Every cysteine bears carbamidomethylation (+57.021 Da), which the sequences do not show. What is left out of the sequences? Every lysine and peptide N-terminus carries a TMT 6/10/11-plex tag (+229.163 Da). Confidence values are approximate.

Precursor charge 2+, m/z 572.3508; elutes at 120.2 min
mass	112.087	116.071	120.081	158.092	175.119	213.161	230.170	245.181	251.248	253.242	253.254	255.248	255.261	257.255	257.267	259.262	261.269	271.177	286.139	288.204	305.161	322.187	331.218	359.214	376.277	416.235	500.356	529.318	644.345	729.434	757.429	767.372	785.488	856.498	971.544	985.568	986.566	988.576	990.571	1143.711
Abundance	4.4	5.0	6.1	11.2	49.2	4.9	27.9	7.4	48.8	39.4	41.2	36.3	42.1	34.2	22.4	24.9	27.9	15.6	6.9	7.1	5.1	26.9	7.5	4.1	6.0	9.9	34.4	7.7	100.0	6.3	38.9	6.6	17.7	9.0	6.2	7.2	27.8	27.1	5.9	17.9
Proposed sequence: EGLDLVIR
Reliability: 0.99
Also possible: none
Mods: only the fixed ones | Elemental formula: C48[13C]4H91N12[15N]O15 | Cleavages seen: 7 of 7 | Order not fixed by the main ion series: none
Assigned peaks: 112.087 (imm(R-NH3)) | 158.092 (y1-NH3+) | 175.119 (y1+) | 230.170 (cleaved tag) | 271.177 (y2-NH3+) | 286.139 (GLD internal) | 288.204 (y2+) | 331.218 (a1+) | 359.214 (b1+) | 416.235 (b2+) | 500.356 (y4+) | 529.318 (b3+) | 644.345 (b4+) | 729.434 (a5+) | 757.429 (b5+) | 785.488 (y7+) | 856.498 (b6+)

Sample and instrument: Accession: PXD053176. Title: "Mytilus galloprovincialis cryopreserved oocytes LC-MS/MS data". The sample analysed here came from Mytilus galloprovincialis. Conditions of this sample: material: oocytes; multiplexed conditions: seawater control, DMSO 1.5 M, ethylene glycol 1.5 M, each cryoprotectant with flash freezing or monitored slow freezing; fraction: 4. Digestion was done with trypsin. Instrument of acquisition: LTQ Orbitrap Elite.